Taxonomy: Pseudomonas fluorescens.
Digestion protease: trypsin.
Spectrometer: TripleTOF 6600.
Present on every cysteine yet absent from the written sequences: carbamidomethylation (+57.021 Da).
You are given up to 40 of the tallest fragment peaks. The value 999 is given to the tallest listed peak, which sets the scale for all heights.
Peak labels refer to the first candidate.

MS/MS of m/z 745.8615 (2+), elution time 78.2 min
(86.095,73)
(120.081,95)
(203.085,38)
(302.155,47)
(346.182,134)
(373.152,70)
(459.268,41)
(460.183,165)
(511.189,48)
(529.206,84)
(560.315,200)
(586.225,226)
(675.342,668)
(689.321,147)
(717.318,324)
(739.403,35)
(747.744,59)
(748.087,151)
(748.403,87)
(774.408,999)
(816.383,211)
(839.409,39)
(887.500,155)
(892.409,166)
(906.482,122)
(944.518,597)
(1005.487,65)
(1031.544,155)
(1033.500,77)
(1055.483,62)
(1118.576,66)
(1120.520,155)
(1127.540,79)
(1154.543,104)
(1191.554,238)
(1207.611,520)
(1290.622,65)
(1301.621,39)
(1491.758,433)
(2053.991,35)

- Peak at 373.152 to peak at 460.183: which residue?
  Gap: 87.031 | Match: serine (S) | Residue mass: 87.032

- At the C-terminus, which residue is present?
  R, arginine.

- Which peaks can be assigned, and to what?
  y3	346.182
y4	459.268
y5	560.315
y6	675.342
y7	774.408
y8	887.500
y9	944.518
y10	1031.544
y11	1118.576
b3	373.152
b4	460.183
b7	717.318
b8	816.383
b5-H2O	529.206
b6-H2O	586.225
b11-H2O	1127.540
a7	689.321
Imm-L/I	86.095
Imm-F	120.081

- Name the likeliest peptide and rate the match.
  {"[Gln->pyro-Glu]-QNFSSGIVDTIGNR": "high, 99%"}

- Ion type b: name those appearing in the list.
  b3, b4, b7 and b8.